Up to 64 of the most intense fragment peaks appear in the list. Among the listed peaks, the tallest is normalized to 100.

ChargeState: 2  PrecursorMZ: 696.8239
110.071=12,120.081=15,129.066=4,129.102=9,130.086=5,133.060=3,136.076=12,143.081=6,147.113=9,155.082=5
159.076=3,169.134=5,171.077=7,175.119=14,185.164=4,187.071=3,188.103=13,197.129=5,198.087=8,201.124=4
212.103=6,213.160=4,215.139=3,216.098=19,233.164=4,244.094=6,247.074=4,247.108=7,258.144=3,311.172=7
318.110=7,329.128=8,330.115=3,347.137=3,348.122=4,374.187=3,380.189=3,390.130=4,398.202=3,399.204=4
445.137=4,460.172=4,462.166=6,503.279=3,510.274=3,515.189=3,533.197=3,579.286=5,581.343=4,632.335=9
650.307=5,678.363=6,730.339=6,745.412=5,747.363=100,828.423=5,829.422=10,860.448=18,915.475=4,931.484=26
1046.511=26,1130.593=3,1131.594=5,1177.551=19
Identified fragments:
175.119,y1 +R
650.307,y5
747.363,y6 +P
374.187,y6^2+
860.448,y7 +L
931.484,y8 +A
1046.511,y9 +D
1177.551,y10 +M
216.098,b2 +NT
347.137,b3 +M
462.166,b4 +D
533.197,b5 +A
730.339,y6-NH3
198.087,b2-H2O
329.128,b3-H2O
330.115,b3-NH3
445.137,b4-NH3
515.189,b5-H2O
188.103,a2
159.076,int(DA-CO)
187.071,int(DA)
247.074,int(MD)
318.110,int(MDA)
348.122,int(TMD)
Best hit: NTMDALPAC[Carbamidomethyl]MLR
Match confidence: 99%
Modifications: carbamidomethylation on C9
Bond coverage: 7 of 11
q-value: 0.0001
From protein: Thymidine kinase, cytosolic (Tk1, P04184)
Residues: 71-82
Neutral mass: 1391.633 Da
Order taken from the database: N1-T2, A8-L11

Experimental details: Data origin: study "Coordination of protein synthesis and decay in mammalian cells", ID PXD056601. Taxonomy: Mus musculus. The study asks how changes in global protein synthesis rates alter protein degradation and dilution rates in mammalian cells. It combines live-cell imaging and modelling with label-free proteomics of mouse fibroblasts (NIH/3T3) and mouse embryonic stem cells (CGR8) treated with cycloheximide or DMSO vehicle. Digestion of the proteins employed trypsin. The mass spectrometer used was Orbitrap Exploris 480, with HCD as the fragmentation method.